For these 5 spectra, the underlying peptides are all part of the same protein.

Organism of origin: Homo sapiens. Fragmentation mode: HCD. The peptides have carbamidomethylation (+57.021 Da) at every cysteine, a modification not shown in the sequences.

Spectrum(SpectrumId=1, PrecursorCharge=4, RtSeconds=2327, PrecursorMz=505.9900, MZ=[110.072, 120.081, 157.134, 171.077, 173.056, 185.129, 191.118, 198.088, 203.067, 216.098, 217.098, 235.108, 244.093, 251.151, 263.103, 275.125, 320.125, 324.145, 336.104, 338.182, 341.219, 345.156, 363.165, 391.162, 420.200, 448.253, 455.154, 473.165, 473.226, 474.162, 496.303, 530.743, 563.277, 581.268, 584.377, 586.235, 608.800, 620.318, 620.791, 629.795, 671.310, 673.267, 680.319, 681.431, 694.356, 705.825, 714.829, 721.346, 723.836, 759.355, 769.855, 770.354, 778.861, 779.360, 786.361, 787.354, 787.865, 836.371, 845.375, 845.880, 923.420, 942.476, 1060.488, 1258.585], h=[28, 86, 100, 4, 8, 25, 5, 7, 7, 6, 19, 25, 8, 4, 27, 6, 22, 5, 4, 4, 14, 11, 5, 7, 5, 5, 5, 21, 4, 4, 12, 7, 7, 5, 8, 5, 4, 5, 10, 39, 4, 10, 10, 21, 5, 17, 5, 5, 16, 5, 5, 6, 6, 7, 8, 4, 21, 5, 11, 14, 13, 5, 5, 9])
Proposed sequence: AIFDGASTPTHHLSLHSDD
Probability: 99%
Fragment matches: 336.104 y3, 473.165 y4, 786.361 y7, 923.420 y8, 1060.488 y9, 530.743 y9^2+, 581.268 y10^2+, 1258.585 y11, 629.795 y11^2+, 420.200 y11^3+, 680.319 y12^2+, 723.836 y13^2+, 759.355 y14^2+, 787.865 y15^2+, 845.375 y16^2+, 185.129 b2, 455.154 y4-H2O, 620.791 y11-H2O^2+, 671.310 y12-H2O^2+, 714.829 y13-H2O^2+, 778.861 y15-H2O^2+, 836.371 y16-H2O^2+, 157.134 a2, 173.056 int. DG, 198.088 int. GAS-H2O, 203.067 int. SD, 216.098 int. GAS, 235.108 int. FD-CO, 244.093 int. DGA, 251.151 int. HL, 263.103 int. FD, 275.125 int. HH, 320.125 int. FDG, 338.182 int. HLS, 391.162 int. FDGA, 473.226 int. PTHH, 110.072 imm. H, 120.081 imm. F, 779.360 y15-H2O^2+ isotope, 845.880 y16^2+ isotope

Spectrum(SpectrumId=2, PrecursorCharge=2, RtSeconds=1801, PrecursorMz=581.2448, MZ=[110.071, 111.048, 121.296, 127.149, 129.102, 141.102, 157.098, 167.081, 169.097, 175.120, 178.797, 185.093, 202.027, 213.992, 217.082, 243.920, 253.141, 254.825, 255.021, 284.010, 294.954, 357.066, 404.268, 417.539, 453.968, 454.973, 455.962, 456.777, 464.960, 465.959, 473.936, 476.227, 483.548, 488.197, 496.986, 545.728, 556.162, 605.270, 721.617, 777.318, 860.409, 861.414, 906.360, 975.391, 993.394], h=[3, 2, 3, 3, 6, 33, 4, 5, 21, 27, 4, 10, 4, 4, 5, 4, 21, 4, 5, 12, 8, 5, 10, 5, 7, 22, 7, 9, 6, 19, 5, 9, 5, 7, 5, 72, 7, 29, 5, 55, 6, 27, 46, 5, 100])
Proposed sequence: APSEGDEWDR
Probability: 99%
Fragment matches: 175.120 y1, 476.227 y3, 605.270 y4, 777.318 y6, 906.360 y7, 993.394 y8, 545.728 y9^2+, 169.097 b2, 975.391 y8-H2O, 488.197 y8-H2O^2+, 141.102 a2, 157.098 int. PS-CO, 167.081 int. PS-H2O, 185.093 int. PS, 217.082 int. SE

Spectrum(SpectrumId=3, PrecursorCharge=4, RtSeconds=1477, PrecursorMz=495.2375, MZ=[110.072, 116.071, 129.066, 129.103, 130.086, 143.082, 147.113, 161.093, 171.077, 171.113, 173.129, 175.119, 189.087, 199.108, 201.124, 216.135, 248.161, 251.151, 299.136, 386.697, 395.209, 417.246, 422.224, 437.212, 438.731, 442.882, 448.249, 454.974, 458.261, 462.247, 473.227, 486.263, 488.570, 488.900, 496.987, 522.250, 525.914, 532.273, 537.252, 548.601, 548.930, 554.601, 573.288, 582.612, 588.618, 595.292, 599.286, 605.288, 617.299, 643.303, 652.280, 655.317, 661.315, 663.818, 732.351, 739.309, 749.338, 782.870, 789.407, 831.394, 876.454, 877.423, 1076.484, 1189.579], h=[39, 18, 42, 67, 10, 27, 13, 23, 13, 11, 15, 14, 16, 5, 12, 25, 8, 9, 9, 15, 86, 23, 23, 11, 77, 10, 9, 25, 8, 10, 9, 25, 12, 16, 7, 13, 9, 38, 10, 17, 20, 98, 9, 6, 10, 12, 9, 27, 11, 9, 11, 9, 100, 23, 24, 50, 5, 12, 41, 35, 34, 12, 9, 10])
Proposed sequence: GASTPTHHLSLHSDDSSTK
Probability: 99%
Fragment matches: 147.113 y1, 248.161 y2, 422.224 y4, 537.252 y5, 652.280 y6, 739.309 y7, 1076.484 y10, 1189.579 y11, 595.292 y11^2+, 732.351 y13^2+, 488.570 y13^3+, 782.870 y14^2+, 522.250 y14^3+, 831.394 y15^2+, 554.601 y15^3+, 617.299 y17^3+, 129.066 b2, 129.103 y1-H2O, 130.086 y1-NH3, 116.071 y2-NH3^2+, 299.136 b4-H2O, 437.212 int. TPTH, 473.227 int. PTHH, 110.072 imm. H, 488.900 y13^3+ isotope

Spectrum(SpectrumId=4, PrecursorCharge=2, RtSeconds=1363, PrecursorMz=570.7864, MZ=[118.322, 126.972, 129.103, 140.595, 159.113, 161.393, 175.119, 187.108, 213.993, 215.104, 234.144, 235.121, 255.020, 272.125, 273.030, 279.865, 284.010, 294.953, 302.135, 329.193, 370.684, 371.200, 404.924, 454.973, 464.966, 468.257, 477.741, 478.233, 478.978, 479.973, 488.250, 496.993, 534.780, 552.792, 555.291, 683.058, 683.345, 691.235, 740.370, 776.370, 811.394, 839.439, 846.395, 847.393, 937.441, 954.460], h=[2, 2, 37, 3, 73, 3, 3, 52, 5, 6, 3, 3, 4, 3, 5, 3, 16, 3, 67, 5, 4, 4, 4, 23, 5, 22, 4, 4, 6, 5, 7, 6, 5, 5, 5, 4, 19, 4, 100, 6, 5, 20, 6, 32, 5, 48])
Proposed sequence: SVDVGGASPHSK
Probability: 99%
Fragment matches: 234.144 y2, 371.200 y3, 468.257 y4, 555.291 y5, 683.345 y7, 740.370 y8, 370.684 y8^2+, 839.439 y9, 954.460 y10, 477.741 y10^2+, 187.108 b2, 302.135 b3, 129.103 y1-H2O, 937.441 y10-NH3, 159.113 a2, 215.104 int. VD, 235.121 int. PH, 272.125 int. DVG

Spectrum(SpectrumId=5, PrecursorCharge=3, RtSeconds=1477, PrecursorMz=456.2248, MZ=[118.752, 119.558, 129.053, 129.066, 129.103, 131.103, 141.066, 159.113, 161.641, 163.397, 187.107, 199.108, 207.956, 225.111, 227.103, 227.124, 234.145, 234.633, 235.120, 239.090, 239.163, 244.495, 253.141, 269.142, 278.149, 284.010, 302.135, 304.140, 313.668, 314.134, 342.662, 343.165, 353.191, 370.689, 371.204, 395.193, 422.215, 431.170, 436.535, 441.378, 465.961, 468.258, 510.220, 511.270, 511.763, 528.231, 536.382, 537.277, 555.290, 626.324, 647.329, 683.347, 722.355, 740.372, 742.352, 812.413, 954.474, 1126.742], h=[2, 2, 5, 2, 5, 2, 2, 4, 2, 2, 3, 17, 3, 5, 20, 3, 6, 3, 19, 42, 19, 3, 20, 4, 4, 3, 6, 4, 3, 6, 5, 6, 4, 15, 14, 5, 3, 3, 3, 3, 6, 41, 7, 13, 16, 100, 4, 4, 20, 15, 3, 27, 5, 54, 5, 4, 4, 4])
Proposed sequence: PESVDVGGASPHSK
Probability: 99%
Fragment matches: 234.145 y2, 371.204 y3, 468.258 y4, 234.633 y4^2+, 555.290 y5, 278.149 y5^2+, 626.324 y6, 313.668 y6^2+, 683.347 y7, 740.372 y8, 370.689 y8^2+, 954.474 y10, 227.103 b2, 314.134 b3, 528.231 b5, 129.103 y1-H2O, 353.191 y3-H2O, 537.277 y5-H2O, 269.142 y5-H2O^2+, 722.355 y8-H2O, 395.193 b4-H2O, 510.220 b5-H2O, 199.108 a2, 129.066 int. GA, 159.113 int. SV-CO, 187.107 int. SV, 235.120 int. PH, 302.135 int. SVD

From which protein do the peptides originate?
Cerebral cavernous malformations 2 protein (CCM2, Q9BSQ5).

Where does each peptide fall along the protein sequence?
AIFDGASTPTHHLSLHSDD (232-250), GASTPTHHLSLHSDDSSTK (236-254), PESVDVGGASPHSK (271-284), SVDVGGASPHSK (273-284), APSEGDEWDR (414-423).

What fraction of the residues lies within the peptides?
11% (47 of 444 residues).